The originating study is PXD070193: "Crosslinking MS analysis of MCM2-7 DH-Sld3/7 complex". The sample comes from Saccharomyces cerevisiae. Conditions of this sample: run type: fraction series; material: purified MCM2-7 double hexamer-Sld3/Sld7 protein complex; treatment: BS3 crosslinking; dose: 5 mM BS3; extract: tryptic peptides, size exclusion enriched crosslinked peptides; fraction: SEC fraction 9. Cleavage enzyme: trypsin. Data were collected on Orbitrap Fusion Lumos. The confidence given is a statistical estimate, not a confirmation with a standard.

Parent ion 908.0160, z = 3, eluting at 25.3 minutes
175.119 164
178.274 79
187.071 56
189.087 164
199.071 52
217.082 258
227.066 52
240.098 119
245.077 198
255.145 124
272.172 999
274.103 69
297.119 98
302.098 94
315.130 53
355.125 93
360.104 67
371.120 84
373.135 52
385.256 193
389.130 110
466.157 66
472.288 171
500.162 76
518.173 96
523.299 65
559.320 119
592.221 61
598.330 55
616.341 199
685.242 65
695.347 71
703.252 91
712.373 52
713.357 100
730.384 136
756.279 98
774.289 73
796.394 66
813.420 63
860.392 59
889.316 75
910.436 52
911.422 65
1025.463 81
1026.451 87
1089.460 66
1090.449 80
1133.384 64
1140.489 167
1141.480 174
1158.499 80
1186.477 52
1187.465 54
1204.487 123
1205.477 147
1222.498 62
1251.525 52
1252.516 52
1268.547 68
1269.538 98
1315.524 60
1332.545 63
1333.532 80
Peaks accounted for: 175.119 y1; 187.071 internal-EG; 189.087 a2; 199.071 b2-H2O; 217.082 b2; 227.066 internal-DE-H2O; 245.077 internal-DE; 255.145 y2-NH3; 272.172 y2; 274.103 b3; 297.119 internal-EGQ-H2O; 302.098 internal-EGD; 315.130 internal-EGQ; 355.125 internal-DEQ-H2O; 360.104 internal-DED; 371.120 b4-H2O; 373.135 internal-DEQ; 385.256 y3; 389.130 b4; 472.288 y4; 500.162 b5-H2O; 518.173 b5; 559.320 y5; 598.330 y6-H2O; 616.341 y6; 685.242 b7-H2O; 703.252 b7; 712.373 y7-H2O; 713.357 y7-NH3; 730.384 y7; 756.279 b8-H2O; 774.289 b8; 813.420 y8-CH4SO; 860.392 y8-NH3; 889.316 b9; 910.436 y9-CH4SO; 1025.463 y10-CH4SO; 1089.460 y10; 1133.384 b11; 1140.489 y11-CH4SO; 1186.477 y11-H2O; 1187.465 y11-NH3; 1204.487 y11; 1268.547 y12-CH4SO; 1315.524 y12-NH3; 1332.545 y12
Candidate: SEGDEGQADEDEQQDDD(-18.01)M(+15.99)NGSSLPR, uncertain, 40% / SEGDEGQADEDEQQDD(-18.01)DM(+15.99)NGSSLPR, uncertain, 40% / SEGDEGQADEDEQQD(-18.01)DDM(+15.99)NGSSLPR, outside chance, 5%
Same sequence; the site is what is uncertain.
Protein: DNA replication licensing factor MCM6 (MCM6, P53091)
Species: Saccharomyces cerevisiae
Measured neutral mass: 2721.026 Da